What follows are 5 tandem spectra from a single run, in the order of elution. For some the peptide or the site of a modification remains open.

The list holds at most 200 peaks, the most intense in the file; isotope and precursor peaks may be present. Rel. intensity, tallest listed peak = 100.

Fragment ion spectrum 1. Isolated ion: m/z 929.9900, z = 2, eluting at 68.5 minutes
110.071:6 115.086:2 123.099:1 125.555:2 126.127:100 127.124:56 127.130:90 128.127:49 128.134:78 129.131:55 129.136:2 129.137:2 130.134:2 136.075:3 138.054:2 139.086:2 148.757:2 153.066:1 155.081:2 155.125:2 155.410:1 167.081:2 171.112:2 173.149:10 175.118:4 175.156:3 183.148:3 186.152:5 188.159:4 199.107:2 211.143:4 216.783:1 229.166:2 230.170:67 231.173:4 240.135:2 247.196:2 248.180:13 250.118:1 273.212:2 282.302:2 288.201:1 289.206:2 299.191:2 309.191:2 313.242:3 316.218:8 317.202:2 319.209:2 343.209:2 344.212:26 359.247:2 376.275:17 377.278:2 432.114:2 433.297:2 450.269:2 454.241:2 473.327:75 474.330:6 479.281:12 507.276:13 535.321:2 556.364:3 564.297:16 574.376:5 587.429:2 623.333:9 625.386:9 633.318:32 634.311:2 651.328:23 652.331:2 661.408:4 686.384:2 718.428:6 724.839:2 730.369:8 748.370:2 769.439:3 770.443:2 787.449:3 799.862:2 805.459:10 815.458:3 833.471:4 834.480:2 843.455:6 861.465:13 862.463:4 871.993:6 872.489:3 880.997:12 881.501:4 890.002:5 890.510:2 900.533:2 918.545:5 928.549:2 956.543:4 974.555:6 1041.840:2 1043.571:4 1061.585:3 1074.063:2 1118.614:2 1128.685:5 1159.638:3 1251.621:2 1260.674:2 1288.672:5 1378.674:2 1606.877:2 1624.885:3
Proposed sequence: [+229.1629]-NYGS[+79.9663]PLISGSTPK[+229.1629] - highly likely, 95%
Assigned peaks: reporter ion 126.127, reporter ion 127.124, reporter ion 127.130, reporter ion 128.127, reporter ion 128.134, reporter ion 129.131, reporter ion 129.136, reporter ion 129.137, reporter ion 130.134, imm(Y) 136.075, internal TP-CO 171.112, internal PL-CO 183.148, internal TP 199.107, internal PL 211.143, whole tag 230.170, whole tag iso1 231.173, a1 316.218, b1 344.212, y1-NH3 359.247, y1 376.275, y1 iso1 377.278, y2 473.327, y2 iso1 474.330, a2 479.281, b2 507.276, y3-H2O 556.364, b3 564.297, y3 574.376, b4-H3PO4 633.318, y4 661.408, y5 718.428, b5-H3PO4 730.369, y6-H2O 787.449, y6 805.459, b6-H3PO4 843.455, precursor-H3PO4++ 880.997, precursor-H3PO4++ iso1 881.501, y7-H2O 900.533, y7 918.545, b7-H3PO4 956.543, b8-H3PO4 1043.571, y9 1128.685, b11-H3PO4 1288.672

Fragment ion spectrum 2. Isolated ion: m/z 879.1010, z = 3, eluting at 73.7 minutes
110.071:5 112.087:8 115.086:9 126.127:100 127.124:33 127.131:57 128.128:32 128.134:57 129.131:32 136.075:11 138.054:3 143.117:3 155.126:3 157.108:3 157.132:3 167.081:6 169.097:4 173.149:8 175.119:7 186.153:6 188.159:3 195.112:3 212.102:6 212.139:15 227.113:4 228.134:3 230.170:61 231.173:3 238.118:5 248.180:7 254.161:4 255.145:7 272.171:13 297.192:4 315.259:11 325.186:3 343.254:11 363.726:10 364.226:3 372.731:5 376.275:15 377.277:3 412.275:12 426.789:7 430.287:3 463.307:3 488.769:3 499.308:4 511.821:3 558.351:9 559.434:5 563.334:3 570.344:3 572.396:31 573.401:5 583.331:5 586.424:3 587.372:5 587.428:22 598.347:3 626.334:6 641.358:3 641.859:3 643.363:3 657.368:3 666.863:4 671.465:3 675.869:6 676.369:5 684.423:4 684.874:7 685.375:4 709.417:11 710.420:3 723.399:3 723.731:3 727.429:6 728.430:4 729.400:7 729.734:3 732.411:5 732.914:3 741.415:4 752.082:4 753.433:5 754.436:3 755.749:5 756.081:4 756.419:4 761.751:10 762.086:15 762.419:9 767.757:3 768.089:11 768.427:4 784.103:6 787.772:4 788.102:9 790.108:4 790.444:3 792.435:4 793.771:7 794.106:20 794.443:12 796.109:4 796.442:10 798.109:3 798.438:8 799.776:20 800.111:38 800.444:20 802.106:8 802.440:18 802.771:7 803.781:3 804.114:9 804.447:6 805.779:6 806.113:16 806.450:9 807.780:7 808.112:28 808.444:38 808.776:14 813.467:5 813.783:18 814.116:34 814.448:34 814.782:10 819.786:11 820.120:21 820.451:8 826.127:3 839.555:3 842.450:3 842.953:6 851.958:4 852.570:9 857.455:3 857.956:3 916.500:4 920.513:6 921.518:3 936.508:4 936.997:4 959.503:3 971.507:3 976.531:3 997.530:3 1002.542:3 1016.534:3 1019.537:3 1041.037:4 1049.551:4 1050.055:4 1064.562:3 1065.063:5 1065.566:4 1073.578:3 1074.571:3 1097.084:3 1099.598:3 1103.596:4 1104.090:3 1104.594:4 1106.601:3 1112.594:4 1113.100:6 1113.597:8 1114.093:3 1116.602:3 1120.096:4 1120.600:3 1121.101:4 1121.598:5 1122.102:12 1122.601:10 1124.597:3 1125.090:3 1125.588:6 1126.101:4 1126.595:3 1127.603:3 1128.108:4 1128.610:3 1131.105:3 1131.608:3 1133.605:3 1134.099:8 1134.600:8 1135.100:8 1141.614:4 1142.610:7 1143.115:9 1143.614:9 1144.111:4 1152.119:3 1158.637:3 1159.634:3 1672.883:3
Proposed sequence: [+229.1629]-LSSARPGGLGSSS[+79.9663]LY[+79.9663]GLGASRPR - less likely, 15%; [+229.1629]-LS[+79.9663]SARPGGLGSSS[+79.9663]LYGLGASRPR - less likely, 10%; [+229.1629]-LS[+79.9663]SARPGGLGS[+79.9663]SSLYGLGASRPR - less likely, 5%; [+229.1629]-LS[+79.9663]SARPGGLGSS[+79.9663]SLYGLGASRPR - less likely, 5%; another sequence or form - more likely than not, 65%
These differ only in where the modification sits.
Assigned peaks (best match): imm(R-NH3) 112.087, reporter ion 126.127, reporter ion 127.124, reporter ion 127.131, reporter ion 128.128, reporter ion 128.134, reporter ion 129.131, imm(Y) 136.075, y1-H2O 157.108, y1 175.119, whole tag 230.170, whole tag iso1 231.173, y2-H2O 254.161, y2-NH3 255.145, y2 272.171, a1 315.259, b1 343.254, b5-H2O++ 363.726, b5-H2O++ iso1 364.226, b5++ 372.731, b2-H2O 412.275, b2 430.287, b3-H2O 499.308, b10++ 563.334, b4-H2O 570.344, y6-NH3 626.334, b12-H2O++ 641.358, b12-H2O++ iso1 641.859, y6 643.363, b13-H3PO4++ 684.874, b13-H3PO4++ iso1 685.375, b5-NH3 727.429, b5-NH3 iso1 728.430, b14-H3PO4++ 741.415, y8-NH3 796.442, y8 813.467

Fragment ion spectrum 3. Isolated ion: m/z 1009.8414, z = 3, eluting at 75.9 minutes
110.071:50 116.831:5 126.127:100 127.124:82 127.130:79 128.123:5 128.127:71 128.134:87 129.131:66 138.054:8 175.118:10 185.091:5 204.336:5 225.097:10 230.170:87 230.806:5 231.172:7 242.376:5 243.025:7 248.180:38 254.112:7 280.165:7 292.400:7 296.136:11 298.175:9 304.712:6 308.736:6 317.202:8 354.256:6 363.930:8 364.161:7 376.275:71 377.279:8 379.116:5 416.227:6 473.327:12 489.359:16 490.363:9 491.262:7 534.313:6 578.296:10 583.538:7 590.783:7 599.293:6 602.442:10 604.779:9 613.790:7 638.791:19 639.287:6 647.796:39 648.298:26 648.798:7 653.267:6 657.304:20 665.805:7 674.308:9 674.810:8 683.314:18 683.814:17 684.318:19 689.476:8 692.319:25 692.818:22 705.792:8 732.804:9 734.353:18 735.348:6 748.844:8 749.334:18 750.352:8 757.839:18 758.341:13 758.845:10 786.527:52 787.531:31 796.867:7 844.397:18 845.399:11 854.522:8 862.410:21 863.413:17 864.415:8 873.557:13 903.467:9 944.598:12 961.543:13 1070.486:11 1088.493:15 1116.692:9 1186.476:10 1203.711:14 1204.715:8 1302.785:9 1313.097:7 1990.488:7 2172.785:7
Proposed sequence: [+229.1629]-SSSSS[+79.9663]SQPEHSAMLVSTAASPSLIK[+229.1629] - about even, 50%; [+229.1629]-SSSSSS[+79.9663]QPEHSAMLVSTAASPSLIK[+229.1629] - about even, 45%
These differ only in where the modification sits.
Assigned peaks (best match): imm(H) 110.071, reporter ion 126.127, reporter ion 127.124, reporter ion 127.130, reporter ion 128.123, reporter ion 128.127, reporter ion 128.134, reporter ion 129.131, internal SP 185.091, internal HS 225.097, whole tag 230.170, whole tag iso1 231.172, internal PSL-H2O 280.165, internal HSA 296.136, internal PSL 298.175, b1 317.202, internal PEH 364.161, y1 376.275, y1 iso1 377.279, y2 489.359, y2 iso1 490.363, b3 491.262, b4 578.296, y3 602.442, b10-H2O++ 653.267, y4 689.476, b12-H3PO4++ 692.319, b12-H3PO4++ iso1 692.818, b11++ 705.792, b6-H3PO4 734.353, b13-H3PO4++ 757.839, b13-H3PO4++ iso1 758.341, b13-H3PO4++ iso2 758.845, y5 786.527, y5 iso1 787.531, b7-H3PO4 862.410, b7-H3PO4 iso1 863.413, b7-H3PO4 iso2 864.415, y6 873.557, y7 944.598, b9-H3PO4 1088.493, y9 1116.692, b9 1186.476, y10 1203.711, y10 iso1 1204.715, y11 1302.785

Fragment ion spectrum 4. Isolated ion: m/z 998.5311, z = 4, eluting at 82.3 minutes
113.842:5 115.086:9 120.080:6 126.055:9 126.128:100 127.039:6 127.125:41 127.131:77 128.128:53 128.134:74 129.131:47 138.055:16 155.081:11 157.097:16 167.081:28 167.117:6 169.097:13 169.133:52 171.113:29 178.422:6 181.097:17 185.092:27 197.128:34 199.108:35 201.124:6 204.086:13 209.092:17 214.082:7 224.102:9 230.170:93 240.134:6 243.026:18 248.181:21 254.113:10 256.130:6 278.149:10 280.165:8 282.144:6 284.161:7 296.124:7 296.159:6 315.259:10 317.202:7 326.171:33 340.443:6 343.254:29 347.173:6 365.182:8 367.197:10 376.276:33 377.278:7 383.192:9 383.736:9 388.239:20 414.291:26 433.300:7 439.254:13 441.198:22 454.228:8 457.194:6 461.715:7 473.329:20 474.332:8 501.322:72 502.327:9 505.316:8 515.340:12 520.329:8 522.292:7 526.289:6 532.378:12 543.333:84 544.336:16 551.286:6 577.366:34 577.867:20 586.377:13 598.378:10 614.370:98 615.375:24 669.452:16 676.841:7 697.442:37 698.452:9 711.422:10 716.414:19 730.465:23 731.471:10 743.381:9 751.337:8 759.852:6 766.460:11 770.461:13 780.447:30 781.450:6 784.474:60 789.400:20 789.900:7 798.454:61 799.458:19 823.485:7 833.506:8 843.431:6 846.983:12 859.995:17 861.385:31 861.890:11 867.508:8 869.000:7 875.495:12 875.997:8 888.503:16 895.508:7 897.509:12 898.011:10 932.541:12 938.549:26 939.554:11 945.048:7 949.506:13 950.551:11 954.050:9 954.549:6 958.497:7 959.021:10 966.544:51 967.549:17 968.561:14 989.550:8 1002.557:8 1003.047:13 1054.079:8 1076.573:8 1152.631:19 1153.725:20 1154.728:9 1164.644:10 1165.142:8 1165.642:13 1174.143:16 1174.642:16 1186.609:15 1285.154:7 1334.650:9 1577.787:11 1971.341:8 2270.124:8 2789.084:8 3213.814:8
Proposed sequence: [+229.1629]-LAEAPSPAPTPSPTPVEDLGPQTSTS[+79.9663]PGRLPLSGK[+229.1629] - about even, 45%; [+229.1629]-LAEAPSPAPTPSPTPVEDLGPQTS[+79.9663]TSPGRLPLSGK[+229.1629] - less likely, 25%; [+229.1629]-LAEAPSPAPTPSPTPVEDLGPQT[+79.9663]STSPGRLPLSGK[+229.1629] - less likely, 20%; [+229.1629]-LAEAPSPAPTPSPTPVEDLGPQTST[+79.9663]SPGRLPLSGK[+229.1629] - less likely, 10%
These differ only in where the modification sits.
Assigned peaks (best match): reporter ion 126.128, reporter ion 127.125, reporter ion 127.131, reporter ion 128.128, reporter ion 128.134, reporter ion 129.131, whole tag 230.170, internal APS 256.130, internal PTP-H2O 278.149, internal PSP 282.144, internal PTP 296.159, a1 315.259, internal PVE 326.171, b1 343.254, internal PAPT 367.197, y1 376.276, y1 iso1 377.278, internal PTPS 383.192, b2 414.291, y2 433.300, internal PVED 441.198, a3 515.340, y3 520.329, b3 543.333, b3 iso1 544.336, y9++ 577.366, y9++ iso1 577.867, a4 586.377, b4 614.370, b4 iso1 615.375, b5 711.422, y5 730.465, y5 iso1 731.471, a6 770.461, b6-H2O 780.447, b6-H2O iso1 781.450, b6 798.454, b6 iso1 799.458, a7 867.508, y15-H3PO4++ 869.000, b7 895.508, y16-H3PO4++ 897.509, y16-H3PO4++ iso1 898.011, a8 938.549, a8 iso1 939.554, y17-H3PO4++ 954.050, y17-H3PO4++ iso1 954.549, b8 966.544, b8 iso1 967.549, y9 1153.725, y9 iso1 1154.728, b10 1164.644, b10 iso1 1165.642, y21-H3PO4++ 1174.143, y21-H3PO4++ iso1 1174.642

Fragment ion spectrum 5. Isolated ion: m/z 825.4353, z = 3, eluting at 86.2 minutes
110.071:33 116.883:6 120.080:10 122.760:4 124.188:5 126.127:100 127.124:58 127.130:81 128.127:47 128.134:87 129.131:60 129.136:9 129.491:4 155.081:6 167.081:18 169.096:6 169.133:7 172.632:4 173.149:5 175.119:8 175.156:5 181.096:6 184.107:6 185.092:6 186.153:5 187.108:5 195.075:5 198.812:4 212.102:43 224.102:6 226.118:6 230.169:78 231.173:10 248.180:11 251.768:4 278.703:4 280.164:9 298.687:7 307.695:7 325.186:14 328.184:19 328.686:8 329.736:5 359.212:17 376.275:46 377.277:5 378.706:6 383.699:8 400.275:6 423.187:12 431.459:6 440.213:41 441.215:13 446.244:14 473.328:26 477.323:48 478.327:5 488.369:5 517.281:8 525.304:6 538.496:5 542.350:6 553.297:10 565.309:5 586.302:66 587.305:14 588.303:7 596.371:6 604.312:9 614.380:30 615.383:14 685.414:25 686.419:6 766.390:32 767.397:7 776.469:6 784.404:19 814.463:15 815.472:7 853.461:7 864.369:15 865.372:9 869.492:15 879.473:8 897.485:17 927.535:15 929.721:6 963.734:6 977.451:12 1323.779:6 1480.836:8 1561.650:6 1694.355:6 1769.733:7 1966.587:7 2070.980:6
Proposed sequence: [+229.1629]-ESAS[+79.9663]PTIPNLDLLEAHTK[+229.1629] - highly likely, 85%; [+229.1629]-ESASPT[+79.9663]IPNLDLLEAHTK[+229.1629] - less likely, 10%
These differ only in where the modification sits.
Assigned peaks (best match): imm(H) 110.071, reporter ion 126.127, reporter ion 127.124, reporter ion 127.130, reporter ion 128.127, reporter ion 128.134, reporter ion 129.131, reporter ion 129.136, whole tag 230.169, whole tag iso1 231.173, y3-H2O++ 298.687, y3++ 307.695, internal IPN 325.186, b1 359.212, y1 376.275, y1 iso1 377.277, internal PNLD 440.213, internal PNLD iso1 441.215, b2 446.244, y2 477.323, y2 iso1 478.327, b3 517.281, internal PNLDL 553.297, b4-H3PO4 586.302, b4-H3PO4 iso1 587.305, b4-H3PO4 iso2 588.303, y3-H2O 596.371, y3 614.380, y3 iso1 615.383, y4 685.414, y4 iso1 686.419, b6-H3PO4 784.404, y5 814.463, y5 iso1 815.472, b6-H2O 864.369, b6-H2O iso1 865.372, b7-H3PO4 897.485, b7-H2O 977.451

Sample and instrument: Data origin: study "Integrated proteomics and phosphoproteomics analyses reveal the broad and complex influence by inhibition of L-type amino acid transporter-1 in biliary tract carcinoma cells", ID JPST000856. The sample analysed here came from Homo sapiens. Conditions of this sample: strain: HuCCT1; material: biliary tract cancer cells; extract: IMAC phosphopeptide enrichment. The protein sample was treated with trypsin for digestion. Recorded on Q Exactive.